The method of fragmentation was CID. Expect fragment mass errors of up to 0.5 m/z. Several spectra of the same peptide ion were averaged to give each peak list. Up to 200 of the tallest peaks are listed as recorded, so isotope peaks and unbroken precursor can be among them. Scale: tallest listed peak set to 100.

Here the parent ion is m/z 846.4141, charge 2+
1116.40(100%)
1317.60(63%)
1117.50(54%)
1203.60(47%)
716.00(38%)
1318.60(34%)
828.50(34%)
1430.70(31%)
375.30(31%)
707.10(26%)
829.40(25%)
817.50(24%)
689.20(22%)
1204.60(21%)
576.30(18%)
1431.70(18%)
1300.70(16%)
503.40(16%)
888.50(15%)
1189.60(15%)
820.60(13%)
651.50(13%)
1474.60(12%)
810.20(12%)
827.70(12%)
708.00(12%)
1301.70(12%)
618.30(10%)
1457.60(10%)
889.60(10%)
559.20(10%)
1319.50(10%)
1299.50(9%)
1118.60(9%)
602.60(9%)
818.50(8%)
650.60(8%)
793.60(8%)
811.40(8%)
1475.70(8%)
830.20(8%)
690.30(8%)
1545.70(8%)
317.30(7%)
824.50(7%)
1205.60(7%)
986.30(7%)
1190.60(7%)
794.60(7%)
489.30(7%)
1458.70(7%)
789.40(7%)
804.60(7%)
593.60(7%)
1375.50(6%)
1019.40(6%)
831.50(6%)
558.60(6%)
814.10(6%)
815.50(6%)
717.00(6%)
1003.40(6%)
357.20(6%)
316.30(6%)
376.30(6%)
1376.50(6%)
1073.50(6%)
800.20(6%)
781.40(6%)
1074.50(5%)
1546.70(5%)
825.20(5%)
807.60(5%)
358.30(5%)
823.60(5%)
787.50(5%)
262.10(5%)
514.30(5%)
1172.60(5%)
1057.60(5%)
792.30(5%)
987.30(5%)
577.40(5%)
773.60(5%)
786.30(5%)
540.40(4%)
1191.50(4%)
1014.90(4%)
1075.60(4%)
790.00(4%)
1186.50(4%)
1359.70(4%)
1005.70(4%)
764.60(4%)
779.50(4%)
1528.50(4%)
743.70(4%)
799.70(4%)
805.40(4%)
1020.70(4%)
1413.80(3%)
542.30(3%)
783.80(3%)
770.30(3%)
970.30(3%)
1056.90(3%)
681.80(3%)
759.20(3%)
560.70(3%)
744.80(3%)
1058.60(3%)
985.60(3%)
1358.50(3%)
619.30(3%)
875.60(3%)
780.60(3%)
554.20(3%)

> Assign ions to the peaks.
y3 (317.30), y4 (503.40), y5 (618.30), y6 (689.20), y7 (817.50), y8 (888.50), y9 (1019.40), y10 (1116.40), y11 (1203.60), y11^2 (602.60), y12 (1317.60), y13 (1430.70), y13^2 (716.00), b2 (262.10), b3 (375.30), b4 (489.30), b5 (576.30), b8 (875.60), b9 (1003.40), b11 (1189.60), b12 (1375.50), b13 (1474.60), b14 (1545.70), y12-H2O (1299.50), y12-NH3 (1300.70), y12-H2O^2 (650.60), y13-NH3 (1413.80), y13-H2O^2 (707.10), b3-H2O (357.20), b5-NH3 (559.20), b7-H2O (786.30), b9-H2O (985.60), b11-NH3 (1172.60), b13-NH3 (1457.60), b3 13C (376.30), b5 13C (577.40), y5 13C (619.30), y6 13C (690.30), y7 13C (818.50), y8 13C (889.60), y10 13C (1117.50), b11 13C (1190.60), y11 13C (1204.60), y12-NH3 13C (1301.70), y12 13C (1318.60), b12 13C (1376.50), y13 13C (1431.70), b13-NH3 13C (1458.70), b13 13C (1475.70), b14 13C (1546.70)

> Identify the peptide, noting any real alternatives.
NFINSPMAQADWVAK
Confidence: confident, 99%

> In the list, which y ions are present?
y3, y4, y5, y6, y7, y8, y9, y10, y11, y12 and y13.